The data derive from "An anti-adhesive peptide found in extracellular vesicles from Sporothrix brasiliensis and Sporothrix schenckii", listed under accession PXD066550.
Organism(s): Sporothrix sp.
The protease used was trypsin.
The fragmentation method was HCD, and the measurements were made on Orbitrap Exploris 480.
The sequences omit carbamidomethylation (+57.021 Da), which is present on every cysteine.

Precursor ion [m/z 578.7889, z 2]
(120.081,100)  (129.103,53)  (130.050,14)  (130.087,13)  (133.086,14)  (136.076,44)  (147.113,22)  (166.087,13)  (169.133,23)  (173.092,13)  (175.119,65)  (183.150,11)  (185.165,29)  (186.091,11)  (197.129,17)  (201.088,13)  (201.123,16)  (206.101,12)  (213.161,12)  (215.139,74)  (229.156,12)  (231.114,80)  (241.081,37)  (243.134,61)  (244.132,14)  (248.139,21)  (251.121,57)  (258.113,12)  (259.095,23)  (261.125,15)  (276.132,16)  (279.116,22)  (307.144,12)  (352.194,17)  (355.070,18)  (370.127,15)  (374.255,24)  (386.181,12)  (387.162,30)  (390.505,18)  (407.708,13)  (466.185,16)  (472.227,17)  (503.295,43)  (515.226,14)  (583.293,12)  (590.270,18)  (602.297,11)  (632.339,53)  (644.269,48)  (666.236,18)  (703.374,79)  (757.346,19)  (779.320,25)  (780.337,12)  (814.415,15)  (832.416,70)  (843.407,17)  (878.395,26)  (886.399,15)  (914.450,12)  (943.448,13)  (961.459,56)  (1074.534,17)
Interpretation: LEAPYLYCK, 99%
Modifications: only the fixed ones | Share of listed intensity explained: 23% | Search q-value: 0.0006
Fragment annotation:
(120.081,100) [unassigned]  (129.103,53) [y1-H2O+]  (130.050,14) [unassigned]  (130.087,13) [y1-NH3+]  (133.086,14) [unassigned]  (136.076,44) [Imm-Y]  (147.113,22) [y1+]  (166.087,13) [unassigned]  (169.133,23) [unassigned]  (173.092,13) [unassigned]  (175.119,65) [unassigned]  (183.150,11) [unassigned]  (185.165,29) [unassigned]  (186.091,11) [unassigned]  (197.129,17) [unassigned]  (201.088,13) [unassigned]  (201.123,16) [unassigned]  (206.101,12) [unassigned]  (213.161,12) [unassigned]  (215.139,74) [a2+]  (229.156,12) [unassigned]  (231.114,80) [unassigned]  (241.081,37) [unassigned]  (243.134,61) [b2+]  (244.132,14) [unassigned]  (248.139,21) [unassigned]  (251.121,57) [unassigned]  (258.113,12) [unassigned]  (259.095,23) [unassigned]  (261.125,15) [unassigned]  (276.132,16) [unassigned]  (279.116,22) [unassigned]  (307.144,12) [y2+]  (352.194,17) [unassigned]  (355.070,18) [unassigned]  (370.127,15) [unassigned]  (374.255,24) [unassigned]  (386.181,12) [unassigned]  (387.162,30) [unassigned]  (390.505,18) [unassigned]  (407.708,13) [unassigned]  (466.185,16) [unassigned]  (472.227,17) [unassigned]  (503.295,43) [unassigned]  (515.226,14) [unassigned]  (583.293,12) [y4+]  (590.270,18) [unassigned]  (602.297,11) [unassigned]  (632.339,53) [unassigned]  (644.269,48) [unassigned]  (666.236,18) [unassigned]  (703.374,79) [unassigned]  (757.346,19) [unassigned]  (779.320,25) [unassigned]  (780.337,12) [unassigned]  (814.415,15) [unassigned]  (832.416,70) [b7-H2O+]  (843.407,17) [y6+]  (878.395,26) [unassigned]  (886.399,15) [unassigned]  (914.450,12) [y7+]  (943.448,13) [unassigned]  (961.459,56) [unassigned]  (1074.534,17) [unassigned]